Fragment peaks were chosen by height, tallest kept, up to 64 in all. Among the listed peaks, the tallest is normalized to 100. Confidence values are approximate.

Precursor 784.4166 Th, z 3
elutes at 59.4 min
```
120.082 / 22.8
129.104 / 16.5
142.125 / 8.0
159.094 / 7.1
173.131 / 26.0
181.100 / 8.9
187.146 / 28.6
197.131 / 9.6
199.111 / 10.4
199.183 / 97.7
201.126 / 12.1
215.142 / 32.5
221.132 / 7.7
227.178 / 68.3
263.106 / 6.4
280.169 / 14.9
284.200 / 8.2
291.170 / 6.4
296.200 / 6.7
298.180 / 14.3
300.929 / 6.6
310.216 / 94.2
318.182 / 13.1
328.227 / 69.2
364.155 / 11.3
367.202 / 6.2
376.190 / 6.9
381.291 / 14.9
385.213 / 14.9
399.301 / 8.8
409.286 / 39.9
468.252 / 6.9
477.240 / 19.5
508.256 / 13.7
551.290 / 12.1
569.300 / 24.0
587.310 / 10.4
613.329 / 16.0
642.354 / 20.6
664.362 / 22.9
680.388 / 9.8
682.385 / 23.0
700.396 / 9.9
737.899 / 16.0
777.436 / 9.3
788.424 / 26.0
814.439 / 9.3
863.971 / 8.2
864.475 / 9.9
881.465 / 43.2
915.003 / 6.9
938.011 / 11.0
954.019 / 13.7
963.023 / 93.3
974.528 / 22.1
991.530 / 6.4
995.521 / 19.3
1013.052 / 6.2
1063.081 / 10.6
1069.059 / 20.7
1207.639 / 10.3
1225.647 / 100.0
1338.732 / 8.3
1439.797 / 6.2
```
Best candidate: LTFDIWTN[Deamidated]GSIKPSDALSLGSK (prob. 0.90)
Monoisotopic mass: 2350.2056 Da
Explained intensity: 24%
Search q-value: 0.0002
Protein: DNA-directed RNA polymerase subunit alpha (rpoA, A0AB35G077)
Location: 194-215
Taxon: Leuconostoc gelidum
Fragment matches: imm F at 120.082, y1-H2O at 129.104, imm W at 159.094, a2 at 187.146, b2-H2O at 197.131, b2 at 215.142, y3 at 291.170, internal TFD at 364.155, internal FDI at 376.190, b4 at 477.240, y14++ at 680.388, y15++ at 737.899, y16++ at 788.424, y17++ at 881.465, y18++ at 938.011, y10 at 974.528, y19++ at 995.521, y20++ at 1069.059

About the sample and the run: Experimental condition: material: bacterial cells; medium: meat simulation medium; time: exponential growth phase. Enzymatic digestion was performed using trypsin. Spectra were recorded on Q Exactive HF-X using HCD fragmentation.